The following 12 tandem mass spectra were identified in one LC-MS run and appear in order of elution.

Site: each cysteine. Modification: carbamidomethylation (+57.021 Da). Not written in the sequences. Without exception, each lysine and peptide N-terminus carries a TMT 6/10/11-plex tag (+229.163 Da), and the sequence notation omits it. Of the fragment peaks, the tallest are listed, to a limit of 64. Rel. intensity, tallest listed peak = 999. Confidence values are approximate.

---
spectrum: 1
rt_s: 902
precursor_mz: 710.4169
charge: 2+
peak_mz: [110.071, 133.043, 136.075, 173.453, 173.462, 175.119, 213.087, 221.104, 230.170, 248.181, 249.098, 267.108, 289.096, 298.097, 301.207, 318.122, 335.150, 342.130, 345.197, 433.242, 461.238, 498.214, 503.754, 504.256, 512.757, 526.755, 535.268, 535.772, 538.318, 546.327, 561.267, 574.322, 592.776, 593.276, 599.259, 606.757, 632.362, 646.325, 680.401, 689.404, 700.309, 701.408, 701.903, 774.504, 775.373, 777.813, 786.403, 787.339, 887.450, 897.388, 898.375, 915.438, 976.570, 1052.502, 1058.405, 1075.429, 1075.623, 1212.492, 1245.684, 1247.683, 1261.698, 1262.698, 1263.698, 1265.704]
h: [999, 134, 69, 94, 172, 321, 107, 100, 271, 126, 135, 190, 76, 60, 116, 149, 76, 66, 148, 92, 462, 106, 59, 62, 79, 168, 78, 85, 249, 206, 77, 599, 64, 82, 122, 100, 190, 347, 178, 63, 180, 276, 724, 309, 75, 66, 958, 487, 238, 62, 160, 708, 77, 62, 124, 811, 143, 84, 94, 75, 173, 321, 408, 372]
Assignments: 175.119 [y1], 230.170 [whole tag], 345.197 [b1], 538.318 [y7²⁺], 646.325 [b4], 701.408 [parent-H2O²⁺], 701.903 [parent-NH3²⁺], 774.504 [y4], 775.373 [b5], 976.570 [y6], 1075.623 [y7]
First choice: DVSDEKLR (very strong)
Mods: only the fixed ones | Backbone bonds with an ion: 5 of 7 | Observed mass: 1418.819 Da
Apparently also in the isolation window: ACLPDEHCQSTTYCR/3 at m/z 709.65, with 335.150 [y2], 461.238 [b2], 498.214 [y3], 574.322 [b3], 599.259 [y4], 700.309 [y5], 786.403 [b5], 787.339 [y6], 915.438 [b6], 1052.502 [b7], 1075.429 [y8], 1212.492 [y9]

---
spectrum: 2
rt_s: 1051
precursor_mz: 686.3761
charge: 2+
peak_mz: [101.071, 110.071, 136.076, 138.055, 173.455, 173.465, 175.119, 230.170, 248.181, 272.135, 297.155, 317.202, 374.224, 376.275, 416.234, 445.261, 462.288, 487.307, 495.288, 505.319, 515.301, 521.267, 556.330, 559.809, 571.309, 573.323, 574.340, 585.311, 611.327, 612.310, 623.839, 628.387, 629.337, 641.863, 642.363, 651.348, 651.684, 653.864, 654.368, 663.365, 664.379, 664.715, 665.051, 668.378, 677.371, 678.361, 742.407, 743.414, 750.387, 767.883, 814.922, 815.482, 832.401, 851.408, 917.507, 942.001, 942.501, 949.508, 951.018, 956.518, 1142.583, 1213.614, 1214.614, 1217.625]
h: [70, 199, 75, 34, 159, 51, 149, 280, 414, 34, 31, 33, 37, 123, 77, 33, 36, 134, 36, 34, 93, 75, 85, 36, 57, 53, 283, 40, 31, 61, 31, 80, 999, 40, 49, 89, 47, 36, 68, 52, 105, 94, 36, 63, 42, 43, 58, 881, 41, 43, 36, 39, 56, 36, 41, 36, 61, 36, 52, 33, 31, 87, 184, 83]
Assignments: 175.119 [y1], 230.170 [whole tag], 272.135 [y2-NH3], 416.234 [b2], 487.307 [a3], 515.301 [b3], 611.327 [y6-H2O], 612.310 [y6-NH3], 628.387 [b4], 629.337 [y6], 677.371 [parent-H2O²⁺], 743.414 [b5], 956.518 [y9]
First choice: GEVLDPTAANR (very strong)
Mods: only the fixed ones | Backbone bonds with an ion: 5 of 10 | Observed mass: 1370.738 Da

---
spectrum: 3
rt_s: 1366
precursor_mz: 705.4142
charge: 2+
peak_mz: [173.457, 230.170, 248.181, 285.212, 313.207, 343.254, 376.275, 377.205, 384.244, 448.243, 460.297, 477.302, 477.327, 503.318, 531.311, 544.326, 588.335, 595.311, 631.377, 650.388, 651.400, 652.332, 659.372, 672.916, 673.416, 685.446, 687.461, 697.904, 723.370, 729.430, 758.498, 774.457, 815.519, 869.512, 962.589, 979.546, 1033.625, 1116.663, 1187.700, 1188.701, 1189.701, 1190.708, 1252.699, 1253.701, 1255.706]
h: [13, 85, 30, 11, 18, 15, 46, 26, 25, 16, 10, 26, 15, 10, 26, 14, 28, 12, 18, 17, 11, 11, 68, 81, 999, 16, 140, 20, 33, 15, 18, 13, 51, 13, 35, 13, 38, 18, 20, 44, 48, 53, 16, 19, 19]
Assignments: 230.170 [whole tag], 376.275 [y1], 377.205 [b1], 384.244 [b2-CH4SO], 448.243 [b2], 460.297 [y2-NH3], 477.327 [y2], 531.311 [b3-CH4SO], 588.335 [b4-CH4SO], 595.311 [b3], 652.332 [b4], 659.372 [b5-CH4SO], 673.416 [parent-CH4SO²⁺], 687.461 [y4], 723.370 [b5], 758.498 [y5], 815.519 [y6], 869.512 [b7-CH4SO], 962.589 [y7], 1033.625 [y8]
First choice: M(ox)AFGAPLTK (very strong)
Mods: oxidation on M1 | Backbone bonds with an ion: 7 of 8 | Observed mass: 1408.814 Da

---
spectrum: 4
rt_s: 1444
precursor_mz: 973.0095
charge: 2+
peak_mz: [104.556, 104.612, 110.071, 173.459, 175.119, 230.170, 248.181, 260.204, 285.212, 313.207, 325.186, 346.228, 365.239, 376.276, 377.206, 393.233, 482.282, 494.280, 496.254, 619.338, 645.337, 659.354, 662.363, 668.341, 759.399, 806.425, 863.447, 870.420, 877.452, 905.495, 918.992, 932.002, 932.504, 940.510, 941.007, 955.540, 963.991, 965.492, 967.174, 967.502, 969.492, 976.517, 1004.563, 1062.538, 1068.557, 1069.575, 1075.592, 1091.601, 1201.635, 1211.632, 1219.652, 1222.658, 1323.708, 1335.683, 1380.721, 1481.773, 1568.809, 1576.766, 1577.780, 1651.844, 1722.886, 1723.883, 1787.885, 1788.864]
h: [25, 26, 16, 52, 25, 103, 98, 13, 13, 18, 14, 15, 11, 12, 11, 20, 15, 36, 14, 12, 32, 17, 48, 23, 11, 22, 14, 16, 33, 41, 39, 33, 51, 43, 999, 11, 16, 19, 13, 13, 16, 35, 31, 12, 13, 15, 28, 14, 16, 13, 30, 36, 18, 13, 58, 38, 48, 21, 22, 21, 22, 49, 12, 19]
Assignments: 175.119 [y1], 230.170 [whole tag], 377.206 [b1], 645.337 [y5-NH3], 659.354 [b5-CH4SO], 662.363 [y5], 806.425 [b6-CH4SO], 870.420 [b6], 877.452 [y7], 905.495 [b7-CH4SO], 941.007 [parent-CH4SO²⁺], 969.492 [b7], 976.517 [y8], 1004.563 [b8-CH4SO], 1068.557 [b8], 1075.592 [y9], 1091.601 [b9-CH4SO], 1219.652 [b10-CH4SO], 1222.658 [y10], 1323.708 [y11], 1481.773 [y13], 1568.809 [y14]
First choice: M(ox)STGTFVVSQPLNYR (very strong)
Mods: oxidation on M1 | Backbone bonds with an ion: 9 of 14 | Observed mass: 1944.004 Da

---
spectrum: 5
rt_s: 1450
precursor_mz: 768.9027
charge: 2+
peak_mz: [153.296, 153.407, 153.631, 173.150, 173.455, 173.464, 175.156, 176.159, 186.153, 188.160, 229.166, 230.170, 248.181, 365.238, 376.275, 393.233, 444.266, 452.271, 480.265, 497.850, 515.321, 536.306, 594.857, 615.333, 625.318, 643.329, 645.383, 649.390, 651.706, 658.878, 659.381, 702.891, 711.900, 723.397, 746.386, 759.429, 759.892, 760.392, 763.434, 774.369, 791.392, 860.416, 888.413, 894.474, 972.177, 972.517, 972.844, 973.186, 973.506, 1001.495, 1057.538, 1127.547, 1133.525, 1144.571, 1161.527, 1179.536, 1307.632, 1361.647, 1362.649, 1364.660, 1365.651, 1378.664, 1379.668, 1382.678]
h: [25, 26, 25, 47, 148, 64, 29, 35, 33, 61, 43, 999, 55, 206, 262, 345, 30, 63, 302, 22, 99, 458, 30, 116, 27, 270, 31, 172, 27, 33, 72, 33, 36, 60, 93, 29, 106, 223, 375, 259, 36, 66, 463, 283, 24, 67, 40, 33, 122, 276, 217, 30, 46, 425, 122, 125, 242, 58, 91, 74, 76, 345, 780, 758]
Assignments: 230.170 [whole tag], 365.238 [a1], 376.275 [y1], 393.233 [b1], 452.271 [a2], 480.265 [b2], 536.306 [y2], 615.333 [a3], 625.318 [b3-H2O], 643.329 [b3], 649.390 [y3], 759.892 [parent-H2O²⁺], 760.392 [parent-NH3²⁺], 763.434 [y4], 774.369 [b4], 860.416 [a5], 888.413 [b5], 894.474 [y5], 973.506 [a6], 1001.495 [b6], 1057.538 [y6], 1127.547 [y7-NH3], 1133.525 [a7], 1144.571 [y7], 1161.527 [b7]
First choice: YSYMNICK (very strong)
Mods: only the fixed ones | Backbone bonds with an ion: 7 of 7 | Observed mass: 1535.791 Da

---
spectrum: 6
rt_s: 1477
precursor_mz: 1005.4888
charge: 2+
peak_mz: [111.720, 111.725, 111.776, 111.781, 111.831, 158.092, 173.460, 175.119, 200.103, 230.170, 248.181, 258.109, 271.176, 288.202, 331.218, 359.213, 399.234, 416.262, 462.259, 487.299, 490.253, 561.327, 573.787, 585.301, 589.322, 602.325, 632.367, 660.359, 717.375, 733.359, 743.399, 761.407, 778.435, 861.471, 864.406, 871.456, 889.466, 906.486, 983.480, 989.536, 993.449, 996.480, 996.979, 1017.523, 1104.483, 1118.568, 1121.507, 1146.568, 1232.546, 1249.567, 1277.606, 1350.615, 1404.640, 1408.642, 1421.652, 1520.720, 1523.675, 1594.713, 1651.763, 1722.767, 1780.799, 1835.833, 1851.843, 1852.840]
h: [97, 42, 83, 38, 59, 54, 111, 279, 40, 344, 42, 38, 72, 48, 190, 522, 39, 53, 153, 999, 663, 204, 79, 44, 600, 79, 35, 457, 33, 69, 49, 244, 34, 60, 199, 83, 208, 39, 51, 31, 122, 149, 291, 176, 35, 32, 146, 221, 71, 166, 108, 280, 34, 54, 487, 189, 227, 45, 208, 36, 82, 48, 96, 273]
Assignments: 158.092 [y1-NH3], 175.119 [y1], 200.103 [AQ internal], 230.170 [whole tag], 258.109 [QE internal], 271.176 [y2-NH3], 288.202 [y2], 331.218 [a1], 359.213 [b1], 399.234 [y3-NH3], 416.262 [y3], 462.259 [a2], 487.299 [y4], 490.253 [b2], 561.327 [a3], 585.301 [y5-NH3], 589.322 [b3], 602.325 [y5], 632.367 [a4], 660.359 [b4], 733.359 [y6], 743.399 [b5-H2O], 761.407 [b5], 861.471 [a6], 864.406 [y7], 871.456 [b6-H2O], 889.466 [b6], 993.449 [y8], 996.480 [parent-H2O²⁺], 996.979 [parent-NH3²⁺], 1017.523 [b7], 1104.483 [y9-NH3], 1118.568 [a8], 1121.507 [y9], 1146.568 [b8], 1232.546 [y10-NH3], 1249.567 [y10], 1277.606 [b9], 1350.615 [y11], 1408.642 [b10], 1421.652 [y12], 1520.720 [y13], 1523.675 [b11], 1594.713 [b12], 1651.763 [y14], 1722.767 [b13]
First choice: EMVATQQEMMDAQLR (very strong)
Mods: only the fixed ones | Backbone bonds with an ion: 14 of 14 | Observed mass: 2008.963 Da

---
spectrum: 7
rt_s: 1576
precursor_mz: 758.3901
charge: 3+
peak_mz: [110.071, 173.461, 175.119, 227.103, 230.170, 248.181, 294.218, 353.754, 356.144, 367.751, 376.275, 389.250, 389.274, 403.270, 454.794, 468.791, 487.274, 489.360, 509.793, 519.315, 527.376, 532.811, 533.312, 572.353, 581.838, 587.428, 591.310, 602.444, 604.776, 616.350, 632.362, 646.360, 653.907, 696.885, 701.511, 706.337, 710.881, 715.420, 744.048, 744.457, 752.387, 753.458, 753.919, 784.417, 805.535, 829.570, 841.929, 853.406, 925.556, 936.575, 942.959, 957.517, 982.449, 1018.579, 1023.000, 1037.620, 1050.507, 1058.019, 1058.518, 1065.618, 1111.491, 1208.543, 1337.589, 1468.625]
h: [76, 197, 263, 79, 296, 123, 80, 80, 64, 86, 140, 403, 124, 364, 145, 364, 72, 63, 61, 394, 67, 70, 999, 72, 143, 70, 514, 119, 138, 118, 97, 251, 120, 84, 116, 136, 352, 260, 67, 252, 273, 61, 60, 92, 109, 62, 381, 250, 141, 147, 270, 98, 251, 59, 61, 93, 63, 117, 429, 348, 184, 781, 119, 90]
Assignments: 175.119 [y1], 227.103 [EP internal], 230.170 [whole tag], 294.218 [b1²⁺], 356.144 [EPE internal], 367.751 [b2²⁺], 389.250 [y3], 403.270 [b3²⁺], 468.791 [b4²⁺], 533.312 [b5²⁺], 581.838 [b6²⁺], 587.428 [b1], 591.310 [y5], 604.776 [y10²⁺], 646.360 [b7²⁺], 706.337 [y6], 710.881 [b8²⁺], 752.387 [parent-H2O³⁺], 784.417 [b9²⁺], 805.535 [b3], 841.929 [b10²⁺], 853.406 [y7], 936.575 [b4], 942.959 [b12²⁺], 982.449 [y8], 1037.620 [a5], 1065.618 [b5], 1111.491 [y9], 1208.543 [y10], 1337.589 [y11], 1468.625 [y12]
First choice: KFAMEPEEFDSDTLR (very strong)
Mods: only the fixed ones | Backbone bonds with an ion: 12 of 14 | Observed mass: 2272.148 Da

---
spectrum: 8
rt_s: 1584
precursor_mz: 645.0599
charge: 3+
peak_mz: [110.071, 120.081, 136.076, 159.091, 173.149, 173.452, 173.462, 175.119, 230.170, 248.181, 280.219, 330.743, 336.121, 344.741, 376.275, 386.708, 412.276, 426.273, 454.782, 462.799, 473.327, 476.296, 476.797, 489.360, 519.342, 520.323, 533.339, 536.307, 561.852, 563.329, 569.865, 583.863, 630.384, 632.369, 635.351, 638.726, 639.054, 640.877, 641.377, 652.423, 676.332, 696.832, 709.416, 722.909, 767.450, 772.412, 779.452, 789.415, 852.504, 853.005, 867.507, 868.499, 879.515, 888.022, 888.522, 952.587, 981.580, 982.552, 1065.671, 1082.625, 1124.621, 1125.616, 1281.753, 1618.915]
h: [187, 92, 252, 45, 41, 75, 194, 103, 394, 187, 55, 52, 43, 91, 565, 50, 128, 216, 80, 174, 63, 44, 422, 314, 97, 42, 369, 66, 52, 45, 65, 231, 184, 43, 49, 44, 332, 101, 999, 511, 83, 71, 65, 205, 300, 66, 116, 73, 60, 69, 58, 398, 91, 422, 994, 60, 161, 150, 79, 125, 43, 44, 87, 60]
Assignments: 136.076 [imm. Y], 230.170 [whole tag], 344.741 [b2²⁺], 376.275 [y1], 426.273 [b3²⁺], 476.797 [b4²⁺], 489.360 [y2], 533.339 [b5²⁺], 583.863 [b6²⁺], 632.369 [b7-H2O²⁺], 639.054 [parent-H2O³⁺], 641.377 [b7²⁺], 652.423 [y3], 722.909 [b8²⁺], 767.450 [y4], 779.452 [b9²⁺], 868.499 [y5], 952.587 [b4], 981.580 [y6], 1065.671 [b5], 1082.625 [y7], 1281.753 [b7]
First choice: KTYTLTDYLK (very strong)
Mods: only the fixed ones | Backbone bonds with an ion: 8 of 9 | Observed mass: 1932.158 Da

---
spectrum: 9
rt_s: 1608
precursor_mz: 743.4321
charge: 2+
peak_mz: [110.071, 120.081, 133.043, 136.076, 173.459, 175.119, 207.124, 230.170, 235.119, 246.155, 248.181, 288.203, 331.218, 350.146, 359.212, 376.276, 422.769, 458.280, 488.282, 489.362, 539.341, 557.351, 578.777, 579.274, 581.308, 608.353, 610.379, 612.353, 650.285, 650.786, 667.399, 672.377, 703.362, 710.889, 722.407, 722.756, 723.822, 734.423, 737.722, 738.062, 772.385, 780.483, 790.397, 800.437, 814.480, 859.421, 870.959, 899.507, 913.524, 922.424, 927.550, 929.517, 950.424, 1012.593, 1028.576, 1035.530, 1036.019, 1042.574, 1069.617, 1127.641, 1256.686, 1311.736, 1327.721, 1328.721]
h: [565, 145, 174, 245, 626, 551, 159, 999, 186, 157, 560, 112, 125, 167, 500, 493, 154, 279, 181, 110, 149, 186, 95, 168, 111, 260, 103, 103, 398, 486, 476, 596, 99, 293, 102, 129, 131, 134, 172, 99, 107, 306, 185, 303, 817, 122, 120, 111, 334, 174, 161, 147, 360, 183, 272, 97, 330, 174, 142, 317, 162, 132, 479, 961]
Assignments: 175.119 [y1], 230.170 [whole tag], 331.218 [a1], 359.212 [b1], 458.280 [b2], 539.341 [b3-H2O], 557.351 [b3], 672.377 [b4], 734.423 [parent-H2O²⁺], 800.437 [b6], 814.480 [y8], 913.524 [b7], 929.517 [y9], 1012.593 [b8], 1028.576 [y10], 1069.617 [b9], 1127.641 [y11], 1311.736 [b11]
First choice: EVVDAGLVGLER (very strong)
Mods: only the fixed ones | Backbone bonds with an ion: 9 of 11 | Observed mass: 1484.850 Da

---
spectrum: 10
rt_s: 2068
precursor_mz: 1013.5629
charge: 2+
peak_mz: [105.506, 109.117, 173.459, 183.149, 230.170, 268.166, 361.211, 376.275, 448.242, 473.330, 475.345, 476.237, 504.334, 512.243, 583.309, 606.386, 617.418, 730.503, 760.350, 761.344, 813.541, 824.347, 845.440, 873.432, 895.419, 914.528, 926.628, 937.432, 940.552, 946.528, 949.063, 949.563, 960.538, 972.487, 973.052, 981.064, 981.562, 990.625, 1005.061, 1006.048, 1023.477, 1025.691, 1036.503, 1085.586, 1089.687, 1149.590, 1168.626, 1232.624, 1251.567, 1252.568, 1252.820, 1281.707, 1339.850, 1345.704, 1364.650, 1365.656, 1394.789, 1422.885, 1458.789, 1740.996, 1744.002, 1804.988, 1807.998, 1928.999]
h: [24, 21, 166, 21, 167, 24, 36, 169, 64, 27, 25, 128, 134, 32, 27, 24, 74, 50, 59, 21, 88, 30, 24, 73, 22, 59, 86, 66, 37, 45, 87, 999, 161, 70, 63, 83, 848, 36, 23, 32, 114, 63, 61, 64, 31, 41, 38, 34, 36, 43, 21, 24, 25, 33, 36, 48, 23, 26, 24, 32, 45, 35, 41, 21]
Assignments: 230.170 [whole tag], 361.211 [b1], 376.275 [y1], 448.242 [a2], 476.237 [b2], 504.334 [y2], 617.418 [y3], 730.503 [y4], 760.350 [b5-CH4SO], 813.541 [y5-CH4SO], 824.347 [b5], 873.432 [b6-CH4SO], 926.628 [y6-CH4SO], 937.432 [b6], 981.562 [parent-CH4SO²⁺], 990.625 [y6], 1025.691 [y7-CH4SO], 1036.503 [b7], 1085.586 [b8-CH4SO], 1089.687 [y7], 1149.590 [b8], 1232.624 [b9-CH4SO], 1252.820 [y9-CH4SO], 1339.850 [y10-CH4SO], 1345.704 [b10-CH4SO], 1458.789 [b11-CH4SO]
First choice: MDM(ox)SNIVLM(ox)LIQK (very strong)
Mods: oxidation on M3 and oxidation on M9 | Backbone bonds with an ion: 10 of 12 | Observed mass: 2025.111 Da

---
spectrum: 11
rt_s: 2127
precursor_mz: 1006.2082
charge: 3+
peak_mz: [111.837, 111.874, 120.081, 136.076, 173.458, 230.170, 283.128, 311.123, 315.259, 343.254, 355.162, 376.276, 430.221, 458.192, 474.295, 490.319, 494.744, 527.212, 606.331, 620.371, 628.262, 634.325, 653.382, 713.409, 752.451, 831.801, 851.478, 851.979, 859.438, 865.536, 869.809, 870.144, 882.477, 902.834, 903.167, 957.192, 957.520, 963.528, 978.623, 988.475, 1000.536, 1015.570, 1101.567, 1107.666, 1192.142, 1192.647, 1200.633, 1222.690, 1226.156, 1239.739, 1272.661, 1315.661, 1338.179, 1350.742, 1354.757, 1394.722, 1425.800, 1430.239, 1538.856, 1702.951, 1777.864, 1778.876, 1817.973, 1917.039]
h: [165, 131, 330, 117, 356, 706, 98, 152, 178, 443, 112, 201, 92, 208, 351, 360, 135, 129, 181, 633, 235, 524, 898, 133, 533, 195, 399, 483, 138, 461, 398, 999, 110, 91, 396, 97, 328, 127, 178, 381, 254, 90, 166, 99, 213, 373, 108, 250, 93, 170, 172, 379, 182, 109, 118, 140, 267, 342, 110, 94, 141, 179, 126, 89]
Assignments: 136.076 [imm. Y], 230.170 [whole tag], 311.123 [y2], 315.259 [a1], 343.254 [b1], 355.162 [PQE internal], 474.295 [b2], 606.331 [a3], 620.371 [y6²⁺], 634.325 [b3], 713.409 [y8²⁺], 851.478 [y10²⁺], 851.979 [y10²⁺ 13C], 859.438 [b5], 882.477 [y5], 988.475 [b6], 1000.536 [parent-NH3³⁺], 1101.567 [b7], 1192.142 [y16²⁺], 1192.647 [y16²⁺ 13C], 1200.633 [b8], 1239.739 [y6], 1315.661 [b9], 1354.757 [y7], 1425.800 [y8], 1777.864 [b13], 1778.876 [b13 13C]
First choice: LMCPQEIVDYIADKKDVYE (very strong)
Mods: only the fixed ones | Backbone bonds with an ion: 13 of 18 | Observed mass: 3015.603 Da

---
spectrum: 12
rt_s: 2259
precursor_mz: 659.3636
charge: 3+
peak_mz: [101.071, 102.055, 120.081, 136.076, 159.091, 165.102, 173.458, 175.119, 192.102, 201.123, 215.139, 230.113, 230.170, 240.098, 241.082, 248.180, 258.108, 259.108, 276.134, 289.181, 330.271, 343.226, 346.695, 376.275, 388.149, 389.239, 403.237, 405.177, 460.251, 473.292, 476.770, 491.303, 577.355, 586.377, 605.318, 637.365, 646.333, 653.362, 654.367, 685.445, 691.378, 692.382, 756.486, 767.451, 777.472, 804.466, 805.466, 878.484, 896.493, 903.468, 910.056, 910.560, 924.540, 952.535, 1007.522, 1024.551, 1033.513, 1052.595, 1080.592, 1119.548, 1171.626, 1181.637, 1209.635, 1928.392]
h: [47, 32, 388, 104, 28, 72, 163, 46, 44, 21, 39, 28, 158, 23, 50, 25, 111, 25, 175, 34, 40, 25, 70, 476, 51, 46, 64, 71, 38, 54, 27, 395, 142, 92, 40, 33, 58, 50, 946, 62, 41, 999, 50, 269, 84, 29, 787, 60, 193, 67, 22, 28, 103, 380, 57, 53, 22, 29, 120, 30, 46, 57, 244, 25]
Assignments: 102.055 [imm. E], 159.091 [imm. W], 175.119 [y1], 230.170 [whole tag], 460.251 [y4], 473.292 [b3], 586.377 [b4], 646.333 [y5], 653.362 [parent-H2O³⁺], 685.445 [b5], 756.486 [b6], 903.468 [y8], 1119.548 [y10]
First choice: AATIVATSEGSLWGLDR (strong)
Mods: only the fixed ones | Backbone bonds with an ion: 9 of 16 | Observed mass: 1975.069 Da

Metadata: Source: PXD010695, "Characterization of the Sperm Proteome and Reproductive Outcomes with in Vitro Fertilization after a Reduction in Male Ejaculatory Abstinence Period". Sampled organism(s): Homo sapiens. Conditions of this sample: material: sperm from semen; clinical group: normal. The digestion used trypsin. MS2 spectra: HCD, acquired on Orbitrap Fusion.